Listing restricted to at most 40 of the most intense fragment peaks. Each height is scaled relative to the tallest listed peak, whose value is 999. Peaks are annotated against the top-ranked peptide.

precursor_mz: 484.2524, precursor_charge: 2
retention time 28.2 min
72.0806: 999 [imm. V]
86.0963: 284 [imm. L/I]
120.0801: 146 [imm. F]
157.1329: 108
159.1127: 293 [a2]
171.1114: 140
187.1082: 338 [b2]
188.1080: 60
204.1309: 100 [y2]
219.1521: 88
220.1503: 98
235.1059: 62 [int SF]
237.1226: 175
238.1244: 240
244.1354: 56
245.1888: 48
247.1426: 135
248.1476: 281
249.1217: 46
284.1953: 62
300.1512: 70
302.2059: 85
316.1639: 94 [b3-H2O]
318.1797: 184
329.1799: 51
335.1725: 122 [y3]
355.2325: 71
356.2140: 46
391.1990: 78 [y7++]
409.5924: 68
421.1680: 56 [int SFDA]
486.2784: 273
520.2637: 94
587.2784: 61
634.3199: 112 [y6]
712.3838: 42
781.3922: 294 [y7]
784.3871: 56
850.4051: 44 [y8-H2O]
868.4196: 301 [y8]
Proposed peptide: VSFDAIMGK - probable, 90%
Chemical formula: C43H70N10O13S | Mass error: +6.0 ppm | Matched intensity: 56% | Backbone bonds with an ion: 5 of 8 | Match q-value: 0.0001 | From protein: Trigger factor (tig, G4T2I7) | Location: 422-430 | Protein's organism: Methylotuvimicrobium alcaliphilum | Neutral mass: 966.490 Da

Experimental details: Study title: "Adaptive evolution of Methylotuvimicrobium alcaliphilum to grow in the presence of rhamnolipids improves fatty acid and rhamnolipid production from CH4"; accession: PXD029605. Biological source: Methylotuvimicrobium alcaliphilum 20Z. Conditions of this sample: material: cells; medium: Pi medium with methane. The peptides result from digestion with trypsin. The instrument in this experiment was 6550 iFunnel Q-TOF LC/MS.